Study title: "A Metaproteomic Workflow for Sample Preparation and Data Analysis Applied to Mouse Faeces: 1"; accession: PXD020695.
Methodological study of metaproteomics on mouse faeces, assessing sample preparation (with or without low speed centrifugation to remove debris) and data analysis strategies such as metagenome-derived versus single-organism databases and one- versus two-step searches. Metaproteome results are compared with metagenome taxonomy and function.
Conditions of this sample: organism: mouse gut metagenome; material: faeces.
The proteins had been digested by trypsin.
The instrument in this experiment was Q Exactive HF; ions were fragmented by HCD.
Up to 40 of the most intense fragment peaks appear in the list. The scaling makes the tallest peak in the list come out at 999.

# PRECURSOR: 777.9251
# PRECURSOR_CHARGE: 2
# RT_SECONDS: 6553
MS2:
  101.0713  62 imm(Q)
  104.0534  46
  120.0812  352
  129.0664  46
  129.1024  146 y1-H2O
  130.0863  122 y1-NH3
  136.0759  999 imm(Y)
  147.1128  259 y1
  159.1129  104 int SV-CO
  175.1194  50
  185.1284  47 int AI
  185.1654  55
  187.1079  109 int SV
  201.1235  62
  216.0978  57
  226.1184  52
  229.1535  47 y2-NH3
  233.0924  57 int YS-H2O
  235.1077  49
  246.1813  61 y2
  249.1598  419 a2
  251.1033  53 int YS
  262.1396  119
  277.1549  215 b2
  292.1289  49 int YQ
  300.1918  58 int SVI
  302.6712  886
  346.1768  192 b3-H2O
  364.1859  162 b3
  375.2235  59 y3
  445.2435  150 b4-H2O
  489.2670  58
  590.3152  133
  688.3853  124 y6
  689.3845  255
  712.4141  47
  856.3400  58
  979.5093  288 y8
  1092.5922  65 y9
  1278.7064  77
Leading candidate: LYSVIYQAIEEVK - confident, 99%
PTMs: none; Molecular formula: C73H115N15O22; Calculated monoisotopic mass: 1553.8341 Da; Intensity explained: 62%; Bond coverage: 8 of 12; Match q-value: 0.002; Observed mass: 1553.836 Da; Order not fixed by the main ion series: L1-Y2, Y6-Q7, A8-E10